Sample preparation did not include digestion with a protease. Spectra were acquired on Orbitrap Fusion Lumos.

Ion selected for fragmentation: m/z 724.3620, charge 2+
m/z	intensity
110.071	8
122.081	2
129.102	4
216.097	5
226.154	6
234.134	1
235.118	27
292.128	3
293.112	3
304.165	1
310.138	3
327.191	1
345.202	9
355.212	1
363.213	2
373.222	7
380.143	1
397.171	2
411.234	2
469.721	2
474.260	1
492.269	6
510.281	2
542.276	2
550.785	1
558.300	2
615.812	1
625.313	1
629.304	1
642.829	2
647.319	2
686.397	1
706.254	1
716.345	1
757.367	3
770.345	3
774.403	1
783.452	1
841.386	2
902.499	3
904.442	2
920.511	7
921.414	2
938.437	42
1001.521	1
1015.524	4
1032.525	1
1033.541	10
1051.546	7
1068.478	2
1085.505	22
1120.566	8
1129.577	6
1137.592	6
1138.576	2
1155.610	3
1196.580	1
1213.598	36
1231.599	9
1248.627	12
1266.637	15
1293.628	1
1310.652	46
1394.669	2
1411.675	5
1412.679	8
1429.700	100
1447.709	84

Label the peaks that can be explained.
y2	310.138
y3	397.171
y7	770.345
y8	841.386
y9	938.437
y9^2	469.721
y10	1085.505
y11	1213.598
y12	1310.652
b2	235.118
b3	363.213
b4	510.281
b9	920.511
b10	1051.546
b11	1138.576
b12	1266.637
y2-H2O	292.128
y2-NH3	293.112
y3-NH3	380.143
y9-NH3	921.414
y10-NH3	1068.478
y11-NH3	1196.580
y12-NH3	1293.628
y12-NH3^2	647.319
b3-H2O	345.202
b4-H2O	492.269
b8-H2O	774.403
b9-H2O	902.499
b10-H2O	1033.541
b11-H2O	1120.566
b12-H2O	1248.627
b12-NH3^2	625.313
prec	1447.709
int(SQ)	216.097
int(PK)	226.154
int(PKF)	373.222
int(PAGGK)	411.234
int(PAGGKM)	542.276
imm(H)	110.071

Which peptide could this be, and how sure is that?
1. HPKFPAGGKMSQY, confident, 99%

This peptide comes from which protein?
NADH-cytochrome b5 reductase 3 (CYB5R3, P00387, Homo sapiens), residues 118 to 130.

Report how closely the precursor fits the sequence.
The error is +1.1 ppm relative to the theoretical m/z of 724.3612.

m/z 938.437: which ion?
m/z 938.437 is labelled y9, which refers to the last 9 residues (PAGGKMSQY), charge 1+.